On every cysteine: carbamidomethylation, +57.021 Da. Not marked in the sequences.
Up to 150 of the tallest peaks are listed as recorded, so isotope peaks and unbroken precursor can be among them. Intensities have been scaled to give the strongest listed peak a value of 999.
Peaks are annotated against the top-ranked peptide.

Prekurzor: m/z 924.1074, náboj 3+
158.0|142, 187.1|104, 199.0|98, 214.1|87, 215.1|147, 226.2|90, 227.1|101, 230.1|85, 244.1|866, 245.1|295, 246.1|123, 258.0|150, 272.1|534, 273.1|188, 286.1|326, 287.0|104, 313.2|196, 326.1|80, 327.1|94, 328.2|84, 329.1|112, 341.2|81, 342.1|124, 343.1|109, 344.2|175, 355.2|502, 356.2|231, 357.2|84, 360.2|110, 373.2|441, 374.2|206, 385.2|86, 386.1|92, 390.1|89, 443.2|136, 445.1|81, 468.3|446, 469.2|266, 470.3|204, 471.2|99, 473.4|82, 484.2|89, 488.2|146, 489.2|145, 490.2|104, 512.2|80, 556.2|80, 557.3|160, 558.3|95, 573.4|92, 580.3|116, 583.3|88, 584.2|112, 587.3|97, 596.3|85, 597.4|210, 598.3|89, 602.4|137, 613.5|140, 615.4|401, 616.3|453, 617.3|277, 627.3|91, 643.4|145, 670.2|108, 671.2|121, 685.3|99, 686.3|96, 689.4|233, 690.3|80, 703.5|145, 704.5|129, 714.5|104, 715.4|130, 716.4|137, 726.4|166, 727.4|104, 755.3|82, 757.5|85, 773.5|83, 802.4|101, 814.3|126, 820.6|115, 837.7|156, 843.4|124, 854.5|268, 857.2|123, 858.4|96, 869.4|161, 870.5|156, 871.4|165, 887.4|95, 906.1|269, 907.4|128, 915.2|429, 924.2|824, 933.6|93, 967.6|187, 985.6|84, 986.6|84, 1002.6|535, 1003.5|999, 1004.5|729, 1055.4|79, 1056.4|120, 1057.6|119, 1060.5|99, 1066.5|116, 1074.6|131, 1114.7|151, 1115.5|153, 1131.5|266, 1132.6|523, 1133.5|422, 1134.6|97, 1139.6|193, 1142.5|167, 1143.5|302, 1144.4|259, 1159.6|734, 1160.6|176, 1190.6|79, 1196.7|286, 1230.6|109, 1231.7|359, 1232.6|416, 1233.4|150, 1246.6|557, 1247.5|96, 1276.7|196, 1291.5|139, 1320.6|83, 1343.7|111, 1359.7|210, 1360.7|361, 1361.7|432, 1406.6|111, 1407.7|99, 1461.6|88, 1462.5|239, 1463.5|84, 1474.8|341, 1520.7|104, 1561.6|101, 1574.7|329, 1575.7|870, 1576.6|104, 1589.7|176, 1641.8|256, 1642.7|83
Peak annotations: 313.2 [y2 +QR[Label:13C(6)15N(4)]]; 726.4 [y6]; 854.5 [y7 +Q]; 967.6 [y8 +I]; 1066.5 [y9 +V]; 1641.8 [y14]; 1060.5 [y18++]; 1139.6 [y20++ +GT]; 1196.7 [y21++ +N]; 1276.7 [y22++ +C]; 326.1 [b6++]; 1575.7 [b14]; 1143.5 [b20++]; 556.2 [b10-H2O++]; 1576.6 [b14 M+1]; 1642.7 [y14 M+1]
What it could be:
* FACNGTVIEHPEYGEVIQLQGDQR[Label:13C(6)15N(4)], probability 99%
Formula: C113[13C]6H182N30[15N]4O40S
Mass error: -1.9 ppm
Explained intensity: 12%

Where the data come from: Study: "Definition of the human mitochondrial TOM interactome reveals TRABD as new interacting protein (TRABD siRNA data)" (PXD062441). Derived from Homo sapiens. Conditions of this sample: strain: HEK293 Flp-In T-REx; material: whole cell lysate; medium: SILAC DMEM high glucose with 10% dialyzed FBS; time: 72 h after siRNA transfection; silac mix: TRABD siRNA versus non-targeting siRNA. Enzyme used for proteolysis: trypsin. Mass spectrometer Orbitrap Ascend, fragmentation HCD. Fragment masses are of low resolution, good to about 0.5 m/z.